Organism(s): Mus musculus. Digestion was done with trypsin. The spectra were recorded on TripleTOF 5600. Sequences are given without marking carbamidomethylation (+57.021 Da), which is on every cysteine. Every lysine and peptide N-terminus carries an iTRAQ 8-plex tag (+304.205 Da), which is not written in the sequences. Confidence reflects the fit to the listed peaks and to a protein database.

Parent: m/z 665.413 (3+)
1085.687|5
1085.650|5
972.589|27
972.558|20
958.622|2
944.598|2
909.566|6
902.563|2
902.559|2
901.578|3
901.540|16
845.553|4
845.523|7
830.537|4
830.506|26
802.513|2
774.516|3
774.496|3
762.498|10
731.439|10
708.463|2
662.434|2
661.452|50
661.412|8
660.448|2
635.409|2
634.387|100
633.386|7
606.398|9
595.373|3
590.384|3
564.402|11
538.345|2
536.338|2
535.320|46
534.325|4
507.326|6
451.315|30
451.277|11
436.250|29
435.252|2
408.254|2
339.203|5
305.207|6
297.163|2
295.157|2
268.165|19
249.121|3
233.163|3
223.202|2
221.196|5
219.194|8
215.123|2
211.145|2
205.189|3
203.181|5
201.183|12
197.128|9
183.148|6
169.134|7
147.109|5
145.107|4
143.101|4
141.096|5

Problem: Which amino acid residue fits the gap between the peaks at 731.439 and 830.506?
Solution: The interval measures 99.067 and matches valine (V), residue mass 99.068.

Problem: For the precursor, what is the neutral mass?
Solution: Result 1993.217 Da; calc: (m/z − 1.00728) × 3.

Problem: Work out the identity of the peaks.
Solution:
y1 +K	451.32
y2 +L	564.40
y3 +P	661.45
y4 +T	762.50
y5 +F	909.57
b1 +M	436.25
b2 +V	535.32
b3 +V	634.39
b4 +P	731.44
b5 +V	830.51
b6 +A	901.54
b7 +A	972.59
b8 +L	1085.65
y7-18^2	538.35
a1	408.25
a2	507.33
a3	606.40
a5	802.51
int. VP-28	169.13
int. PL-28	183.15
int. VP	197.13
int. PL	211.15
int. FT	249.12
int. PVA	268.17
int. PVAA	339.20

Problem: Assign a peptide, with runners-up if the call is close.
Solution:
#1 MVVPVAALFTPLK, 99%

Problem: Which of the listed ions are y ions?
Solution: y1, y2, y3, y4 and y5.

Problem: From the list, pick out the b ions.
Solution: b1, b2, b3, b4, b5, b6, b7 and b8.